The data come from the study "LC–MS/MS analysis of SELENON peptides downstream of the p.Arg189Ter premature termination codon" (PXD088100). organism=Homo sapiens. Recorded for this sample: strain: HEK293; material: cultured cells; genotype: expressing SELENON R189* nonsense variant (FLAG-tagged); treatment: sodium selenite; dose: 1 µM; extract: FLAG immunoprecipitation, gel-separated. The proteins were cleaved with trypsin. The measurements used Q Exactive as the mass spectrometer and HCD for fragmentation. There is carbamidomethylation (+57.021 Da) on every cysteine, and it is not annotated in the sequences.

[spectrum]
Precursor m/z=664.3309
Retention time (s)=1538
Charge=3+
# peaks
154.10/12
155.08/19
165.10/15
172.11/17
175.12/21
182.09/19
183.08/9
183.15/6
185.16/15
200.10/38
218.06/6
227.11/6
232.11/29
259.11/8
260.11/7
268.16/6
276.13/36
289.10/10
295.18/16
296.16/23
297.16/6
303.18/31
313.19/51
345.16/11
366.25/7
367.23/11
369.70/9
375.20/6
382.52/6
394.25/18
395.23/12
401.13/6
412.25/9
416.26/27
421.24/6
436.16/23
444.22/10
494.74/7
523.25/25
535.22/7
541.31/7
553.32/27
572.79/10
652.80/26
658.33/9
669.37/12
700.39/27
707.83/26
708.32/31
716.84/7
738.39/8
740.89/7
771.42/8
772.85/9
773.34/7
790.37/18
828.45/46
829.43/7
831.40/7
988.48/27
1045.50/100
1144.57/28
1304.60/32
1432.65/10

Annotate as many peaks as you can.
175.12 y1, 303.18 y2, 416.26 y3, 553.32 y4, 700.39 y5, 828.45 y7, 988.48 y8, 494.74 y8++, 1045.50 y9, 523.25 y9++, 1144.57 y10, 572.79 y10++, 1304.60 y11, 652.80 y11++, 1432.65 y12, 716.84 y12++, 790.37 y13++, 200.10 b2, 313.19 b3, 708.32 y12-NH3++, 182.09 b2-H2O, 183.08 b2-NH3, 295.18 b3-H2O, 296.16 b3-NH3, 394.25 b4-H2O, 395.23 b4-NH3, 541.31 b5-H2O, 172.11 a2, 658.33 precursor-H2O+++, 218.06 int GC, 232.11 int CV-CO, 260.11 int CV, 276.13 int FQ, 289.10 int QC, 436.16 int FQC

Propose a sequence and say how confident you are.
QALVFQCVGCGAFHLQR (confidence 99%)

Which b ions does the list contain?
b2 and b3.

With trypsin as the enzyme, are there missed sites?
Zero missed sites.